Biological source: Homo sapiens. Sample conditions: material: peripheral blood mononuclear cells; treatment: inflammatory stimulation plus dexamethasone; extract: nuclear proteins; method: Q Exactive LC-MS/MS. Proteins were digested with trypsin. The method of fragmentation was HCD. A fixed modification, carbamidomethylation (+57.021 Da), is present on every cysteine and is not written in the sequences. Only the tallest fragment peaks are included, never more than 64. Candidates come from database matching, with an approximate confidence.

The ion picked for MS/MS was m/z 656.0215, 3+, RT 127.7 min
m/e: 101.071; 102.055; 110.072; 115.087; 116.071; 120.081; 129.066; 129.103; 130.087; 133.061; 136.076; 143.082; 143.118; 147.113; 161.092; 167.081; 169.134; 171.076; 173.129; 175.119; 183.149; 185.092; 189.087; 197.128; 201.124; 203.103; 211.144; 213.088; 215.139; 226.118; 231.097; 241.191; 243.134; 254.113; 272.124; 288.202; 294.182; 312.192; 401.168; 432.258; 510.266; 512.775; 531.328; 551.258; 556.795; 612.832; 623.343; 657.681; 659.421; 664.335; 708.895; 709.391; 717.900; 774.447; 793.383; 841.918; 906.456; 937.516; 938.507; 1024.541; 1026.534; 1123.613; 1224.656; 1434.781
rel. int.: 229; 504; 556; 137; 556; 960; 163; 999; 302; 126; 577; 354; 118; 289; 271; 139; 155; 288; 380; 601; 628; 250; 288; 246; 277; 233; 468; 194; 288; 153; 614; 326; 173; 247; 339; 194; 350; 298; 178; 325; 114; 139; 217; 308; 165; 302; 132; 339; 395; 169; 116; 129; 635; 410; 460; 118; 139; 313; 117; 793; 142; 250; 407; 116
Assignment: STTELPLTVSYDKVSLGR, probability 99%
Theoretical neutral mass: 1965.0419 Da; Precursor error: +0.4 ppm; Matched intensity: 41%; Bonds covered: 11 of 17; Neutral mass: 1965.043 Da
Peak identities: 175.12 (y1+), 432.26 (y4+), 531.33 (y5+), 659.42 (y6+), 774.45 (y7+), 937.52 (y8+), 1024.54 (y9+), 512.78 (y9++), 1123.61 (y10+), 1224.66 (y11+), 612.83 (y11++), 1434.78 (y13+), 717.90 (y13++), 189.09 (b2+), 708.90 (y13-H2O++), 709.39 (y13-NH3++), 171.08 (b2-H2O+), 272.12 (b3-H2O+), 401.17 (b4-H2O+), 161.09 (a2+), 294.18 (internal PLT-H2O), 312.19 (internal PLT), 102.06 (imm. E), 136.08 (imm. Y)